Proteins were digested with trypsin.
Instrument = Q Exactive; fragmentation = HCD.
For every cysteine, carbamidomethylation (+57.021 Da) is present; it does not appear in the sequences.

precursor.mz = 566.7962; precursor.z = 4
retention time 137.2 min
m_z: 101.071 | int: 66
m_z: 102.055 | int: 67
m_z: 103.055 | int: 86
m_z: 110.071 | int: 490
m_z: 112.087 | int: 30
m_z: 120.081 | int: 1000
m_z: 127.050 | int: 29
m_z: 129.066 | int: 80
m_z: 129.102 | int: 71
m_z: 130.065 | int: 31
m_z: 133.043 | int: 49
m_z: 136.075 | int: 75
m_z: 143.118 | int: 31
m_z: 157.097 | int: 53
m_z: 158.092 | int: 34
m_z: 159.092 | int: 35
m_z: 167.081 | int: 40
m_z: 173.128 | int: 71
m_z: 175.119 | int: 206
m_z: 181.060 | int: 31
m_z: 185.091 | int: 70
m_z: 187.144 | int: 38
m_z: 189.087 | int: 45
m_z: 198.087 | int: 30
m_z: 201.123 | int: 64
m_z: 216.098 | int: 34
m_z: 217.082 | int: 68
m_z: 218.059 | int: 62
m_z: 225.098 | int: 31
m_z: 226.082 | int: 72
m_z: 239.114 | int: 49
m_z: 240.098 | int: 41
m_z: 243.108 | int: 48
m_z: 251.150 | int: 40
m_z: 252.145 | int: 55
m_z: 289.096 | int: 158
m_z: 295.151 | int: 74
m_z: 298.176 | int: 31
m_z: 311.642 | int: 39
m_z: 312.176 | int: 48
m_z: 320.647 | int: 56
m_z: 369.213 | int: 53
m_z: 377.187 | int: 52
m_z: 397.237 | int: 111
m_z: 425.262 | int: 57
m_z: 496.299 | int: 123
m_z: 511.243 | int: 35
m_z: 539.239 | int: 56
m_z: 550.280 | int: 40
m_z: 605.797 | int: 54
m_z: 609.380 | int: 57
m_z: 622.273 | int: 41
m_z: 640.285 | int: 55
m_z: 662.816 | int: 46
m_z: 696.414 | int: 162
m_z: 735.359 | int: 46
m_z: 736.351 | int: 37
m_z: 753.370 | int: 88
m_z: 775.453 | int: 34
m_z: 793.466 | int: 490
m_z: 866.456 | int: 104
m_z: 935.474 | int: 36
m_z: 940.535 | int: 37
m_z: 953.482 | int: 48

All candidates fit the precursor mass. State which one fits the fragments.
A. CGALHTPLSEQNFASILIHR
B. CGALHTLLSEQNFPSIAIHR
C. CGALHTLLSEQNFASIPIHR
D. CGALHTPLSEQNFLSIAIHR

CGALHTLLSEQNFPSIAIHR, labeled B. b and y ions matched in the spectrum: 8 for A, 21 for B, 18 for C and 11 for D.

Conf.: secure
Marked peaks:
| m/z | ion |
|---|---|
| 101.071 | imm Q |
| 102.055 | imm E |
| 110.071 | imm H |
| 112.087 | imm R-NH3 |
| 120.081 | imm F |
| 129.066 | internal-GA |
| 133.043 | a1 |
| 157.097 | internal-PS-CO |
| 158.092 | y1-NH3 |
| 167.081 | internal-PS-H2O |
| 173.128 | internal-LS-CO |
| 175.119 | y1 |
| 185.091 | internal-PS |
| 189.087 | internal-SE-CO |
| 201.123 | internal-LS |
| 217.082 | internal-SE |
| 218.059 | b2 |
| 239.114 | internal-HT |
| 243.108 | internal-QN |
| 251.150 | internal-LH |
| 289.096 | b3 |
| 295.151 | y2-NH3 |
| 298.176 | internal-PSI |
| 311.642 | b6-H2O(2+) |
| 312.176 | y2 |
| 320.647 | b6(2+) |
| 369.213 | internal-PSIA |
| 377.187 | b7(2+) |
| 397.237 | y7(2+) |
| 425.262 | y3 |
| 496.299 | y4 |
| 511.243 | a5 |
| 539.239 | b5 |
| 605.797 | b11(2+) |
| 609.380 | y5 |
| 622.273 | b6-H2O |
| 640.285 | b6 |
| 662.816 | b12(2+) |
| 696.414 | y6 |
| 735.359 | b7-H2O |
| 736.351 | b13(2+) |
| 753.370 | b7 |
| 775.453 | y7-H2O |
| 793.466 | y7 |
| 866.456 | b8 |
| 935.474 | b9-H2O |
| 940.535 | y8 |
| 953.482 | b9 |